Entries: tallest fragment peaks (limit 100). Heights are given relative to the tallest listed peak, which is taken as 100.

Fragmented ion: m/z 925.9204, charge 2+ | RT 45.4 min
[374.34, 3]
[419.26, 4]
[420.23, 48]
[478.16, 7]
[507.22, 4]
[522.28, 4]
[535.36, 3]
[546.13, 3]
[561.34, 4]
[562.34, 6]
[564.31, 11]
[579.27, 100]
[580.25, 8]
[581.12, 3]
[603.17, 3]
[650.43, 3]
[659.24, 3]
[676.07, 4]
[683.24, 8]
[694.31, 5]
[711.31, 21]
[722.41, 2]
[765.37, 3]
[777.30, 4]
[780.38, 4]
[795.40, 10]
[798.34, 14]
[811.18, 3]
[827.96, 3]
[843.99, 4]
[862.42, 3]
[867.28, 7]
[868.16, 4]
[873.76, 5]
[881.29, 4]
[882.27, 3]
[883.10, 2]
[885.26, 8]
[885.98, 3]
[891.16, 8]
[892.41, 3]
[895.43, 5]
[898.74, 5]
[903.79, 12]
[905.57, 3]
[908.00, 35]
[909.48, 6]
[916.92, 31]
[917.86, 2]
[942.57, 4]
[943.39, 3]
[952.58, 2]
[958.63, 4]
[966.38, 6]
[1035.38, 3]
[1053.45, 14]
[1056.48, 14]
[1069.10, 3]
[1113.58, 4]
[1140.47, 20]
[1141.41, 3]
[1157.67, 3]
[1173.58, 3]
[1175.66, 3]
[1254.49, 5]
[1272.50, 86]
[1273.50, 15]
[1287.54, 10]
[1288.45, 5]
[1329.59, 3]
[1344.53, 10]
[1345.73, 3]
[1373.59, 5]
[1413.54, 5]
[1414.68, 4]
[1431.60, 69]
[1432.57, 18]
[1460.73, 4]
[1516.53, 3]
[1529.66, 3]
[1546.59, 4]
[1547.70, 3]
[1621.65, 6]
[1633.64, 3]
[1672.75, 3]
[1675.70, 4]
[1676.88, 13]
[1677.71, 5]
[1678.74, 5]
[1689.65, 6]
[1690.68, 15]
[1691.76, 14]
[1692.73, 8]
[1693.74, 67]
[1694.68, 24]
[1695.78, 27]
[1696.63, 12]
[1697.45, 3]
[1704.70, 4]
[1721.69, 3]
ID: [TMTpro]-DSGFSSGNTDTSSER [confident]
Modifications: a TMTpro tag on the N-terminus
Chemical formula: C67[13C]7H116N20[15N]2O33
Error: +0.6 ppm
Cleavages seen: 14 of 14
Species: Homo sapiens
Observed mass: 1849.826 Da
Order not fixed by the main ion series: none
Peak identities: 420.23 [b1], 478.16 [y4], 507.22 [b2], 561.34 [y5-H2O], 564.31 [b3], 579.27 [y5], 580.25 [y5 M+1], 694.31 [y6], 711.31 [b4], 777.30 [y7-H2O], 780.38 [b5-H2O], 795.40 [y7], 798.34 [b5], 909.48 [y8], 916.92 [precursor-H2O++], 942.57 [b7], 943.39 [b7 M+1], 966.38 [y9], 1035.38 [y10-H2O], 1053.45 [y10], 1056.48 [b8], 1140.47 [y11], 1141.41 [y11 M+1], 1157.67 [b9], 1254.49 [b10-H2O], 1272.50 [b10], 1273.50 [b10 M+1], 1287.54 [y12], 1288.45 [y12 M+1], 1344.53 [y13], 1373.59 [b11], 1413.54 [y14-H2O], 1414.68 [y14-H2O M+1], 1431.60 [y14], 1432.57 [y14 M+1], 1460.73 [b12], 1529.66 [b13-H2O], 1547.70 [b13], 1676.88 [b14], 1677.71 [b14 M+1]

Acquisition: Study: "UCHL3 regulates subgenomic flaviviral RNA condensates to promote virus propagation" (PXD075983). Sample: Homo sapiens. Biotin-labelled proteins captured on streptavidin magnetic beads, eluted by boiling, digested, TMT labelled, peptides fractionated; LC-MS/MS on Q Exactive Orbitrap. Sample details: strain: HEK293; material: streptavidin pulldown of cell lysate; extract: biotinylated proteins (BASU proximity labelling, streptavidin enrichment); mixed conditions: ZIKV sfRNA-BoxB or control RNA motif, Zika virus or mock infection. Protein digestion was performed with trypsin. Instrument and fragmentation method: Q Exactive HF, CID. Expect fragment mass errors of up to 0.5 m/z.